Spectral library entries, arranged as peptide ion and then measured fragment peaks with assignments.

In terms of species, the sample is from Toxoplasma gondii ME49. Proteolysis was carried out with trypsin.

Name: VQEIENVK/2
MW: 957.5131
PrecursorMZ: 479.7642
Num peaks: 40
147.1130 7 y1
194.0810 4
200.1390 4 a2
211.1080 19 b2-NH3
228.1340 35 b2
241.0820 3
243.1340 2 internal EI
244.0930 3 internal EN
246.1810 4 y2
248.1610 2
258.1080 2 internal QE
301.6790 3 y5^2
326.1710 2
343.1980 2 y3-NH3
354.1660 3
357.1770 10 b3
360.2240 8 y3
412.2200 2
421.2240 31 y7-H2O^2
421.7160 2 y7-NH3^2
430.2290 7 y7^2
462.2450 3
470.7670 6
471.2550 7 parent-NH3^2
486.2200 5 internal EIEN
489.2670 16 y4
557.2940 2
568.2610 2
574.2840 2
585.2880 7
597.2520 2
602.3510 29 y5
696.3200 4 b6-NH3
713.3840 14 y6-H2O
714.3680 2 y6-NH3
717.4090 7
731.3940 100 y6
841.4410 2 y7-H2O
842.4260 34 y7-NH3
859.4520 15 y7
Reliability: confident